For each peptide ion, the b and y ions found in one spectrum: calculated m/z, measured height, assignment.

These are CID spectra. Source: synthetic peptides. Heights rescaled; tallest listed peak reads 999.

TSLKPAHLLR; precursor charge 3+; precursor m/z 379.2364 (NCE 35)
175.119 100 y1
189.087 240 b2
201.147 60 y3++
215.637 20 b4++
269.677 220 y4++
288.203 340 y2
302.171 20 b3
305.195 60 y5++
353.722 819 y6++
368.211 999 b7++
401.287 779 y3
417.769 619 y7++
424.753 100 b8++
430.266 60 b4
474.311 599 y8++
481.295 40 b9++
517.827 699 y9++
538.346 100 y4
598.356 40 b6
609.383 120 y5
706.436 639 y6
735.415 20 b7

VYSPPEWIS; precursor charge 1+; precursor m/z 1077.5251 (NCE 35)
631.309 40 y5
673.319 50 b6
728.361 999 y6
815.393 500 y7
859.398 390 b7
972.483 799 b8

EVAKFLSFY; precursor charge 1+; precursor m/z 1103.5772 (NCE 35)
329.150 10 y2
416.182 20 y3
428.250 70 b4
529.266 50 y4
575.319 160 b5
676.334 110 y5
688.403 380 b6
775.435 280 b7
804.429 240 y6
875.466 220 y7
922.503 999 b8
974.535 40 y8

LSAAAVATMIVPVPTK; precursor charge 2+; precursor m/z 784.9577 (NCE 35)
343.198 10 b4
345.213 639 y3
414.235 30 b5
444.282 10 y4
513.303 90 b6
541.334 999 y5
584.340 80 b7
640.403 629 y6
649.381 40 y13++
685.388 70 b8
753.487 390 y7
816.428 120 b9
884.527 200 y8
929.512 470 b10
985.575 310 y9
1028.581 829 b11
1056.612 340 y10
1125.634 30 b12
1155.681 120 y11
1224.702 769 b13
1226.718 70 y12
1297.755 10 y13
1368.792 10 y14
1422.802 40 b15

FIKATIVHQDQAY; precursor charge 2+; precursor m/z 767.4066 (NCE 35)
261.160 30 b2
381.177 50 y3
387.250 20 b7++
389.255 40 b3
460.292 100 b4
496.204 30 y4
519.808 30 b9++
537.764 70 y9++
561.340 70 b5
573.283 20 y10++
577.322 100 b10++
624.262 100 y5
637.330 380 y11++
641.351 460 b11++
674.424 200 b6
676.870 999 b12++
693.872 30 y12++
761.321 50 y6
773.492 60 b7
860.390 330 y7
910.551 210 b8
973.474 120 y8
1038.609 110 b9
1074.521 220 y9
1145.559 310 y10
1153.636 180 b10
1273.654 80 y11
1281.695 30 b11

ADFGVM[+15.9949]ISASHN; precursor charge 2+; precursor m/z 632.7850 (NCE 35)
270.120 70 y2
314.656 10 y6++
334.140 40 b3
357.152 120 y3
388.174 20 y7++
391.161 60 b4
428.189 340 y4
437.708 10 y8++
466.219 20 y9++
490.230 290 b5
515.221 549 y5
539.753 999 y10++
566.758 220 b11++
597.266 110 y11++
750.349 370 b7
775.340 679 y7
837.381 240 b8
874.409 120 y8
908.418 110 b9
931.430 240 y9
995.450 30 b10
1078.499 30 y10
1132.509 60 b11